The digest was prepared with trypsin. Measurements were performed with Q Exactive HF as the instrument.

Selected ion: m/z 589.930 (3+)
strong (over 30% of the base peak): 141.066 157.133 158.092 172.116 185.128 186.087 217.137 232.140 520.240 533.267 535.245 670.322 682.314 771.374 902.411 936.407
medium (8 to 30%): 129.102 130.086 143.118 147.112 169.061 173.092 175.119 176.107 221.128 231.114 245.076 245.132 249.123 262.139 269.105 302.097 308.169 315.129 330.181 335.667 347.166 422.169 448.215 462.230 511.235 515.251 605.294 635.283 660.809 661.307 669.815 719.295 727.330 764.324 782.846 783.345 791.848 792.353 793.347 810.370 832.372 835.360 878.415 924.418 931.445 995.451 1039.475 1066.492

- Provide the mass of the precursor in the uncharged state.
  Neutral mass: 1766.768 Da; formula: (m/z − 1.00728) × 3.

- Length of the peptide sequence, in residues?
  16 amino acid residues.

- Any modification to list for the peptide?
  No, there is none to report.

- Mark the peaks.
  {"175.119": "y_1", "232.140": "y_2", "462.230": "y_4", "533.267": "y_5", "670.322": "y_6", "335.667": "y_6^2", "771.374": "y_7", "902.411": "y_8", "1039.475": "y_9", "520.240": "y_9^2", "605.294": "y_11^2", "669.815": "y_12^2", "727.330": "y_13^2", "791.848": "y_14^2", "186.087": "b_2", "315.129": "b_3", "515.251": "y_5-H2O", "511.235": "y_9-H2O^2", "660.809": "y_12-H2O^2", "661.307": "y_12-NH3^2", "782.846": "y_14-H2O^2", "169.061": "b_2-NH3", "158.092": "a_2", "173.092": "internal AT", "245.076": "internal ED", "269.105": "internal HM", "302.097": "internal DEG", "308.169": "internal GLH", "783.345": "y_14-H2O^2 isotope", "792.353": "y_14^2 isotope"}

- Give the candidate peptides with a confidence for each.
  #1 NAEDEGLHMTHATEGR (confident)

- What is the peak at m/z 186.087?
  The m/z 186.087 peak is b_2, meaning the first 2 residues (NA), charge 1+.

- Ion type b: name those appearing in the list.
  b2 and b3.

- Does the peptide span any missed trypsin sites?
  Missed sites: 0.

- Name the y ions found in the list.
  y1, y2, y4, y5, y6, y7, y8, y9, y11, y12, y13 and y14.